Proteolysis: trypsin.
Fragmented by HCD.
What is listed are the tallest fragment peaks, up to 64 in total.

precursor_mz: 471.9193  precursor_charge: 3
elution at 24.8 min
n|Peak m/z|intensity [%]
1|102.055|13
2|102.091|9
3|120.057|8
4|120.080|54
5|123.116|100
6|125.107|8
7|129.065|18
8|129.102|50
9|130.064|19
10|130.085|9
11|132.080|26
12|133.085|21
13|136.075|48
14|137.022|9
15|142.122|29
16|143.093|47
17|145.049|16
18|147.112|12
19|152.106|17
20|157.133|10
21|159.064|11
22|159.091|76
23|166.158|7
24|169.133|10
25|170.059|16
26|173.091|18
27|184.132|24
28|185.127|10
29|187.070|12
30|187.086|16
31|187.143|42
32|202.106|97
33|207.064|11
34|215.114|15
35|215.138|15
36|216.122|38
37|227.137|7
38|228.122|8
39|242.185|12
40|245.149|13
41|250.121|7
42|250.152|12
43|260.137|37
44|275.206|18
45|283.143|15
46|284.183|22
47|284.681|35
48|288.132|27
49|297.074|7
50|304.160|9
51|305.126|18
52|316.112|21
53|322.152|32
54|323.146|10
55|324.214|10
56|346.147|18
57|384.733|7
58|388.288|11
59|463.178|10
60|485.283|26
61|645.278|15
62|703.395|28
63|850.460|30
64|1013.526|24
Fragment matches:
y1: 147.112
y2: 275.206
y3: 388.288
y6: 703.395
y7: 850.460
y8: 1013.526
b2: 215.138
y1-H2O: 129.102
y1-NH3: 130.085
a2: 187.143
internal GEE: 316.112
internal FGEE: 463.178
imm. E: 102.055
imm. F: 120.080
imm. Y: 136.075
imm. W: 159.091
Match: LTWYFGEELKK 95%
Elemental formula: C69H100N14O18
Theoretical neutral mass: 1412.7340 Da
Intensity explained: 32%
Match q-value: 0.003
Measured neutral mass: 1412.736 Da
Order not fixed by the main ion series: L1-T2, G6-E8